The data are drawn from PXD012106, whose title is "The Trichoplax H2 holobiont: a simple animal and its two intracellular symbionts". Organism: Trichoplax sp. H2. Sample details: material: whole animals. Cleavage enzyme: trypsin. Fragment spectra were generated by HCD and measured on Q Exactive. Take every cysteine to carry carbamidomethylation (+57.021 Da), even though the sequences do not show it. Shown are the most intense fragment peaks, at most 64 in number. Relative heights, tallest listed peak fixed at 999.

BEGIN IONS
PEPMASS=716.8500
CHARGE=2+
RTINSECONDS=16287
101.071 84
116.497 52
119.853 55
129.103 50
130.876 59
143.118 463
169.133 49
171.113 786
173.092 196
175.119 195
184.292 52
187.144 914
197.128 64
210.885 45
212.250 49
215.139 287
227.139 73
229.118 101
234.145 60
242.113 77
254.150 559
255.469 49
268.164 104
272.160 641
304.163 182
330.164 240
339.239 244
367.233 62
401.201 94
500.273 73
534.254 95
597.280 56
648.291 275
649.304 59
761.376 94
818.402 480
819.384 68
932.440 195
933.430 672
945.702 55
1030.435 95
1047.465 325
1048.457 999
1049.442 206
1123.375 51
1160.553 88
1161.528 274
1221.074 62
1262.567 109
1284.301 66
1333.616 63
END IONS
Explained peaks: 143.118 is a2+, 171.113 is b2+, 173.092 is internal AT, 175.119 is y1+, 187.144 is internal TL-CO, 197.128 is internal TL-H2O, 215.139 is internal TL, 229.118 is internal LD, 254.150 is b3-H2O+, 272.160 is b3+, 304.163 is y2+, 330.164 is internal TLD, 367.233 is b4-H2O+, 401.201 is internal ATLD, 500.273 is b5+, 534.254 is y4+, 597.280 is b6-H2O+, 648.291 is y5+, 761.376 is y6+, 818.402 is y7+, 933.430 is y8+, 1030.435 is y9-H2O+, 1048.457 is y9+, 1161.528 is y10+, 1262.567 is y11+, 1333.616 is y12+
Peptide: VATLDN(+0.98)GLNTEER
Certainty: confident
Not ruled out: none found
Molecular formula: C58H97N17O25; Monoisotopic mass: 1431.6842 Da; Share of listed intensity explained: 78%; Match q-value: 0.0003; Source protein: 14-3-3 protein epsilon (TRIADDRAFT_63383, B3S6H3); Protein positions: 30-42; Order not fixed by the main ion series: T10-E11